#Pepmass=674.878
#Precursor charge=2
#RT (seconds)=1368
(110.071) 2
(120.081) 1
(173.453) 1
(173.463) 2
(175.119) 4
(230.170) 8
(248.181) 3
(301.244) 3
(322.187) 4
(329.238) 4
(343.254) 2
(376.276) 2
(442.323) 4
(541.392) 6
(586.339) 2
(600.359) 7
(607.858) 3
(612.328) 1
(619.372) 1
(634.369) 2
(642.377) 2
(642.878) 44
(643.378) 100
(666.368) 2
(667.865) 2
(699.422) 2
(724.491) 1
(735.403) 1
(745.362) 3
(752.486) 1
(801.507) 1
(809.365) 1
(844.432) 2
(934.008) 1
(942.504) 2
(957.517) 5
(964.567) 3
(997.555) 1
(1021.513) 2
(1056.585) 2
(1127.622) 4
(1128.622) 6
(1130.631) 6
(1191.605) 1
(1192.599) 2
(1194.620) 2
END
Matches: {"[TMT6plex]-LNELM[Oxidation]SQIR": 0.90}
Formula: C54[13C]4H102N15[15N]O18S
Calculated mass: 1347.7383 Da
Matched intensity: 25%
Order taken from the database: N2-E3, M5-I8
Identified fragments:
642.878,parent-CH4SO^2
230.170,whole tag
175.119,y1
699.422,b4
586.339,b3
942.504,y8-CH4SO
666.368,parent-NH3^2
343.254,b1
997.555,b7-CH4SO

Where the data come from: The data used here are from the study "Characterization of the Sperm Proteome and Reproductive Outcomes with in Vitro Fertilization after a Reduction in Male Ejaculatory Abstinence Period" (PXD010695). This sample is of Homo sapiens origin. Proteins were proteolysed with trypsin. The instrument was Orbitrap Fusion, and the fragmentation method was HCD.